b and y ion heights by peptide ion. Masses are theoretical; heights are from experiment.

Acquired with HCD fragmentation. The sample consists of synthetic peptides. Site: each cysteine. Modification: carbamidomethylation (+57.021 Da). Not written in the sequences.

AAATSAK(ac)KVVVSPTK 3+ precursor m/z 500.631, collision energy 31
143.081: 460 [b2+]
147.113: 80 [y1+]
214.119: 80 [b3+]
248.160: 30 [y2+]
315.166: 30 [b4+]
345.213: 230 [y3+]
432.245: 240 [y4+]
514.329: 100 [y9++]
531.314: 160 [y5+]
549.848: 140 [y10++]
593.364: 430 [y11++]
630.382: 210 [y6+]
643.888: 490 [y12++]
679.406: 1000 [y13++]
714.925: 270 [y14++]
729.451: 190 [y7+]
857.545: 160 [y8+]
870.504: 20 [b9+]
1027.651: 60 [y9+]
1098.688: 40 [y10+]
1185.720: 50 [y11+]

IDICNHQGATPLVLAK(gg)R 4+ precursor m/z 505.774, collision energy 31
175.119: 70 [y1+]
229.118: 110 [b2+]
244.651: 20 [y3++]
301.193: 130 [y4++]
342.202: 20 [b3+]
350.727: 30 [y5++]
417.257: 160 [y2+]
455.795: 100 [y7++]
469.711: 20 [b8++]
488.294: 680 [y3+]
505.230: 50 [b9++]
555.753: 240 [b10++]
601.378: 1000 [y4+]
604.280: 160 [b11++]
660.822: 80 [b12++]
700.446: 430 [y5+]
753.335: 20 [b6+]
813.531: 70 [y6+]
839.944: 10 [y14++]
881.393: 20 [b7+]
910.583: 70 [y7+]
938.415: 10 [b8+]
1009.452: 40 [b9+]
1110.500: 100 [b10+]
1207.552: 20 [b11+]
1320.636: 30 [b12+]

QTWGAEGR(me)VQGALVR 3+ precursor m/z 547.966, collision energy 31
175.119: 50 [y1+]
230.114: 50 [b2+]
485.301: 270 [y9++]
515.330: 40 [y5+]
549.823: 300 [y10++]
585.341: 240 [y11++]
613.852: 1000 [y12++]
643.389: 30 [y6+]
706.891: 790 [y13++]
742.457: 20 [y7+]
757.415: 130 [y14++]

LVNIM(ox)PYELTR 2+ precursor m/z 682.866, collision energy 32
175.119: 40 [y1+]
213.160: 160 [b2+]
276.167: 20 [y2+]
327.203: 320 [b3+]
389.251: 50 [y3+]
389.708: 30 [y6++]
440.287: 60 [b4+]
463.226: 60 [y7++]
518.293: 30 [y4+]
519.768: 10 [y8++]
587.322: 20 [b5+]
681.357: 40 [y5+]
778.409: 1000 [y6+]
925.445: 350 [y7+]
1038.529: 90 [y8+]
1152.572: 140 [y9+]

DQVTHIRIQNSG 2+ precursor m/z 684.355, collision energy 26
163.071: 50 [y2+]
244.093: 1000 [b2+]
277.114: 120 [y3+]
343.161: 340 [b3+]
405.173: 100 [y4+]
425.730: 50 [b7++]
444.209: 190 [b4+]
462.754: 200 [y8++]
482.272: 50 [b8++]
513.278: 430 [y9++]
518.257: 70 [y5+]
546.301: 340 [b9++]
562.812: 350 [y10++]
581.268: 240 [b5+]
603.323: 470 [b10++]
626.841: 400 [y11++]
646.839: 370 [b11++]
674.358: 650 [y6+]
694.352: 290 [b6+]
787.442: 470 [y7+]
850.453: 120 [b7+]
924.501: 550 [y8+]
963.537: 130 [b8+]
1025.549: 700 [y9+]
1091.596: 110 [b9+]
1124.617: 190 [y10+]

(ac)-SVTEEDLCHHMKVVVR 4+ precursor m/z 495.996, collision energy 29
175.119: 70 [y1+]
229.118: 30 [b2+]
236.666: 10 [y4++]
274.187: 30 [y2+]
300.713: 20 [y5++]
330.166: 40 [b3+]
366.233: 40 [y6++]
373.256: 70 [y3+]
389.208: 10 [y9+++]
426.902: 60 [y10+++]
434.763: 80 [y7++]
465.245: 40 [y11+++]
472.324: 100 [y4+]
503.292: 120 [y8++]
508.259: 110 [y12+++]
551.273: 190 [y13+++]
583.308: 190 [y9++]
584.956: 1000 [y14+++]
617.978: 80 [y15+++]
639.850: 140 [y10++]
697.363: 200 [y11++]
731.460: 40 [y6+]
761.885: 430 [y12++]
826.406: 130 [y13++]
868.519: 40 [y7+]
876.930: 50 [y14++]

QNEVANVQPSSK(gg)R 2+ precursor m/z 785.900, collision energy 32
175.119: 40 [y1+]
243.109: 120 [b2+]
372.151: 230 [b3+]
417.257: 40 [y2+]
471.220: 70 [b4+]
504.289: 50 [y3+]
542.257: 30 [b5+]
591.321: 60 [y4+]
688.374: 1000 [y5+]
755.368: 40 [b7+]
816.432: 510 [y6+]
915.501: 270 [y7+]
1029.544: 530 [y8+]
1100.581: 720 [y9+]
1199.649: 240 [y10+]
1328.692: 120 [y11+]

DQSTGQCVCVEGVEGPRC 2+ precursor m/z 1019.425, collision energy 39
179.048: 70 [y1+]
244.093: 490 [b2+]
331.125: 110 [b3+]
335.150: 20 [y2+]
432.202: 120 [y3+]
489.224: 1000 [y4+]
617.253: 20 [b6+]
618.266: 260 [y5+]
717.335: 70 [y6+]
774.356: 590 [y7+]
777.283: 20 [b7+]
903.399: 350 [y8+]
1002.467: 250 [y9+]
1162.498: 510 [y10+]
1261.566: 250 [y11+]
1421.597: 250 [y12+]
1549.656: 30 [y13+]
1606.647: 140 [b15+]
1707.725: 40 [y15+]
1794.757: 20 [y16+]

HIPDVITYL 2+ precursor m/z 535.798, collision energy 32
132.102: 320 [y1+]
251.150: 920 [b2+]
295.165: 590 [y2+]
388.719: 170 [b7++]
463.230: 140 [b4+]
562.298: 1000 [b5+]
675.382: 340 [b6+]
776.430: 360 [b7+]
939.493: 60 [b8+]

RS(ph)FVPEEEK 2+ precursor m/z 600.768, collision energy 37
147.113: 830 [y1+]
276.155: 540 [y2+]
285.625: 10 [b4++]
324.107: 220 [b2+]
334.152: 20 [b5++]
405.198: 210 [y3+]
471.175: 40 [b3+]
534.241: 100 [y4+]
570.244: 1000 [b4+]
631.293: 730 [y5+]
730.362: 50 [y6+]
796.339: 290 [b6+]
877.430: 40 [y7+]
925.382: 180 [b7+]
1054.424: 40 [b8+]

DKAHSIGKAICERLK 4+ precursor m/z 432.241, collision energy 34
147.113: 300 [y1+]
208.653: 50 [y3++]
226.616: 320 [b4++]
244.129: 100 [b2+]
260.197: 60 [y2+]
270.132: 170 [b5++]
303.503: 10 [b9+++]
315.166: 80 [b3+]
326.674: 20 [b6++]
353.189: 150 [y5++]
358.874: 70 [y9+++]
396.569: 30 [y10+++]
409.731: 150 [y6++]
416.298: 140 [y3+]
419.233: 140 [b8++]
425.580: 80 [y11+++]
445.250: 320 [y7++]
452.225: 280 [b4+]
454.751: 70 [b9++]
471.266: 390 [y12+++]
494.945: 440 [y13+++]
509.297: 160 [y8++]
527.284: 30 [b14+++]
537.643: 50 [y14+++]
537.808: 1000 [y9++]
539.257: 160 [b5+]
545.341: 300 [y4+]
594.350: 280 [y10++]
637.866: 480 [y11++]
652.341: 30 [b6+]
705.371: 790 [y5+]
709.363: 30 [b7+]
818.455: 270 [y6+]
889.492: 390 [y7+]
1074.609: 60 [y9+]

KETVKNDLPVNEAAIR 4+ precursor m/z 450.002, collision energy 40
175.119: 780 [y1+]
180.124: 20 [y3++]
258.145: 120 [b2+]
288.203: 410 [y2+]
350.703: 20 [b6++]
359.193: 50 [b3+]
359.240: 1000 [y3+]
408.217: 290 [b7++]
430.277: 660 [y4+]
447.249: 30 [y12+++]
458.261: 160 [b4+]
464.759: 270 [b8++]
513.285: 100 [b9++]
559.320: 260 [y5+]
562.819: 30 [b10++]
586.356: 50 [b5+]
673.363: 240 [y6+]
700.399: 20 [b6+]
755.399: 30 [b14++]
772.431: 40 [y7+]
815.426: 60 [b7+]
928.510: 90 [b8+]